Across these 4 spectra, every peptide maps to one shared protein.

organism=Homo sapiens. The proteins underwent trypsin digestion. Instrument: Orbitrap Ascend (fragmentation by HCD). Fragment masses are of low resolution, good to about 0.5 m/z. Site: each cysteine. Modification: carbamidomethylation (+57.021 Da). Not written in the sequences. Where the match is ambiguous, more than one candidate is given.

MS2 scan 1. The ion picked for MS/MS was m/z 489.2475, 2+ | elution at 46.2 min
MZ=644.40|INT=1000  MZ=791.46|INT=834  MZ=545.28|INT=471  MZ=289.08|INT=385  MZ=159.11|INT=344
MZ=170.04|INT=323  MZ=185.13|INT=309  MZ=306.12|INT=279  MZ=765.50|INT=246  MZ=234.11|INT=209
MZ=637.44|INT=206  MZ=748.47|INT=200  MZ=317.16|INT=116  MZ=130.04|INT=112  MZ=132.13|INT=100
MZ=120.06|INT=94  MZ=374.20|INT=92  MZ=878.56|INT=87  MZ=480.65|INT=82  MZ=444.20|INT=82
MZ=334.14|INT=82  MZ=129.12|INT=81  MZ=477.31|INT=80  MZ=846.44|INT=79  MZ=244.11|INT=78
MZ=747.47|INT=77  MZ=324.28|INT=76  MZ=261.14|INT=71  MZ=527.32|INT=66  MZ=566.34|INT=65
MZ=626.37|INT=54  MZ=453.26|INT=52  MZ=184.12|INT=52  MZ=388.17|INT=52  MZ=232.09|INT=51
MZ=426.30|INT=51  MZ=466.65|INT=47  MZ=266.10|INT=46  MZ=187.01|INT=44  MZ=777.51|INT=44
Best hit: WFVTCVR(+10) (prob. 99%)
Assigned peaks:
ion	m/z
F immonium	120.06
y1	185.13
y2-H2O	266.10
a2	306.12
b2-NH3	317.16
b2	334.14
y3-H2O	426.30
y3	444.20
y4-H2O	527.32
y4	545.28
y5-H2O	626.37
y5	644.40
y6	791.46

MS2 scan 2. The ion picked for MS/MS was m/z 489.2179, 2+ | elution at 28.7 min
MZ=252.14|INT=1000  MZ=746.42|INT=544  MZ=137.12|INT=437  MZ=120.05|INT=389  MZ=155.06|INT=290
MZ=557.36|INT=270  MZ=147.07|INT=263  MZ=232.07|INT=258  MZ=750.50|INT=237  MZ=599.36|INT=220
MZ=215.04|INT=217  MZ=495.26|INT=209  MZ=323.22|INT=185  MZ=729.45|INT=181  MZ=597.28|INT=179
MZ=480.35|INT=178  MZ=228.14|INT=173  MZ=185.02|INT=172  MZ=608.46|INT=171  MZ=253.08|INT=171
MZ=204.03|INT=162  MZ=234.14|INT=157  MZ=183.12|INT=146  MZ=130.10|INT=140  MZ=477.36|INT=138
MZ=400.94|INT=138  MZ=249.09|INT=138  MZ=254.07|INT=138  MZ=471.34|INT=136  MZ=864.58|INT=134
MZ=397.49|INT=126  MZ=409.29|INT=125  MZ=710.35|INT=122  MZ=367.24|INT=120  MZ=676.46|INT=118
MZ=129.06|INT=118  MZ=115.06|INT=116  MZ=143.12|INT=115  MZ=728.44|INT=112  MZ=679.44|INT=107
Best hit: ACFTMDPK(+8) (prob. 99%)
Assigned peaks:
ion	m/z
F immonium	120.05
y1-H2O	137.12
y1	155.06
a2	204.03
b2	232.07
y2-H2O	234.14
y2	252.14
y3	367.24
y5	599.36
y6-H2O	728.44
y6-NH3	729.45
y6	746.42

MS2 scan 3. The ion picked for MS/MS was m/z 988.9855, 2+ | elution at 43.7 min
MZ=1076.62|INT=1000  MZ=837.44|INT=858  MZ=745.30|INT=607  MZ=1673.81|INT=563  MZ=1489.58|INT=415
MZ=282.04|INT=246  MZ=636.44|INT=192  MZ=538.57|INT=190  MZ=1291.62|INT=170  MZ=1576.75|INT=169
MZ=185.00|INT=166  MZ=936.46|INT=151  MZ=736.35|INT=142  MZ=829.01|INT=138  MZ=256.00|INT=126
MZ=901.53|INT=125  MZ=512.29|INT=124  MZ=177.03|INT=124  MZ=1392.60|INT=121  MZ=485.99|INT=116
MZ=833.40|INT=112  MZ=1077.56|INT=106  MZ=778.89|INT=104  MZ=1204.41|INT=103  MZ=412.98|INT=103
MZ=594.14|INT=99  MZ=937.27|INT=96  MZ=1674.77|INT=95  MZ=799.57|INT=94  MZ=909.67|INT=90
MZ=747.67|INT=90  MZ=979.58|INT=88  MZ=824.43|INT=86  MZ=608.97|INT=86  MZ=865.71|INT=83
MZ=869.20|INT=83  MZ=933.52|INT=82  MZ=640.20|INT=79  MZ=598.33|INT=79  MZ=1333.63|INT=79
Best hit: GFVPSPTSQPGGHESLVDR(+10) (prob. 98%)
Assigned peaks:
ion	m/z
a2	177.03
y1	185.00
y2-H2O	282.04
y4	512.29
y14-H2O++	736.35
y14++ or a8	745.30
y16++	837.44
y7	865.71
b9	901.53
y9	979.58
y10	1076.62
y10 iso1	1077.56
y11	1204.41
y12	1291.62
y13	1392.60
y14	1489.58
y15	1576.75
y16	1673.81
y16 iso1	1674.77

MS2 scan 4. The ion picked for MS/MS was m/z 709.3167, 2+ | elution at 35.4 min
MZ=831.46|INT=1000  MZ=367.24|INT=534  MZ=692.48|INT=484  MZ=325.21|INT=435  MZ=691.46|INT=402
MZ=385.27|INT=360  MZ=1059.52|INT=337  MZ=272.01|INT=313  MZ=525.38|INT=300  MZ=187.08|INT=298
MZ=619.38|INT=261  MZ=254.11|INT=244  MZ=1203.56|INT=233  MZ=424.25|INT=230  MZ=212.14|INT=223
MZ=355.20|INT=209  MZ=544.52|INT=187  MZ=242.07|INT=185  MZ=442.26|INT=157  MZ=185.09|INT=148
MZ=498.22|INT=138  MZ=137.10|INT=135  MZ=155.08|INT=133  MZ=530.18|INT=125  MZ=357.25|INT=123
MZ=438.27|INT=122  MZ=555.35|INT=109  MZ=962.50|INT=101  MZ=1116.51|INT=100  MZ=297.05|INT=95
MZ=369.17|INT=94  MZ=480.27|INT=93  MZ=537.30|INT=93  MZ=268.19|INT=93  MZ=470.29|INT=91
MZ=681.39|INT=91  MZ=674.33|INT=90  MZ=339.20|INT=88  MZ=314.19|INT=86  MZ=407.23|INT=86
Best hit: DVSGPMPDSYSPR(+10) (prob. 99%)
Assigned peaks:
ion	m/z
y1	185.09
a2	187.08
y3	369.17
y7-H2O++	407.23
b5-H2O	438.27
y5	619.38
y7	831.46
y8	962.50
y9	1059.52
y10	1116.51
y11	1203.56

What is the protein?
Valine--tRNA ligase (VARS1, P26640).

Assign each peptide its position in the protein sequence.
WFVTCVR (190-196), DVSGPMPDSYSPR (291-303), ACFTMDPK (443-450), GFVPSPTSQPGGHESLVDR (967-985).

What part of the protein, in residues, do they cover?
47 of 1264 amino acid residues (4%).